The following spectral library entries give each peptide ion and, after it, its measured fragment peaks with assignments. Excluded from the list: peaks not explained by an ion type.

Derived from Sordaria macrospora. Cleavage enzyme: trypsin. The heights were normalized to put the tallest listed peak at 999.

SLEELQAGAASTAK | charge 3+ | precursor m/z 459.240
101.070	356	immonium Q
102.055	53	immonium E
129.066	231	int(AG)
129.102	87	y1-H2O
130.087	20	y1-NH3
147.113	88	y1
173.128	897	a2
200.102	114	int(QA)
201.123	407	b2
215.138	61	int(LE-CO)
218.150	114	y2
225.123	48	int(LE-H2O)
231.097	39	int(EE-CO)
241.081	71	int(EE-H2O)
242.148	93	int(LQ)
243.135	61	int(LE)
259.092	273	int(EE)
271.139	29	int(AGAA)
287.136	24	int(GAAS)
312.155	33	b3-H2O
319.198	154	y3
330.165	186	b3
353.182	68	int(ELQ-H2O)
354.165	104	int(LEE-H2O)
371.193	31	int(ELQ)
372.177	156	int(LEE)
393.708	33	y9-H2O(2+)
406.231	376	y4
441.198	165	b4-H2O
477.266	547	y5
544.299	98	a5
548.304	290	y6
554.284	110	b5-H2O
572.293	246	b5
587.315	26	y7-H2O
605.326	999	y7
676.362	876	y8
700.345	61	b6
787.393	171	y9-NH3
804.415	41	y9
P(correct): 0.99

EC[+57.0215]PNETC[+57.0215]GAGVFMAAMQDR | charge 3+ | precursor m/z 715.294
175.090	24	int(MA-CO)
175.119	163	y1
203.085	19	int(MA)
212.102	59	int(PN)
251.121	115	int(FM-CO)
272.069	77	b2-H2O
279.114	76	int(FM)
290.080	102	b2
290.146	43	y2
341.145	126	int(PNE)
350.151	35	int(FMA)
401.178	19	y3-NH3
418.205	95	y3
442.192	34	int(PNET)
483.167	17	b4-H2O
501.175	56	b4
549.245	250	y4
602.222	22	a5
612.209	26	b5-H2O
620.282	471	y5
630.214	67	b5
659.249	18	int(PNETC[+57.0215]G)
674.291	18	y6-NH3
691.318	745	y6
713.249	67	b6-H2O
731.261	19	b6
822.358	555	y7
873.285	21	b7-H2O
918.890	16	y17-H2O(2+)
930.312	43	b8-H2O
948.312	51	b8
969.426	999	y8
1019.351	24	b9
1058.360	92	b10-H2O
1059.348	31	b10-NH3
1068.497	64	y9
1076.376	274	b10
1125.516	200	y10
1175.445	140	b11
1322.506	54	b12
P(correct): 0.99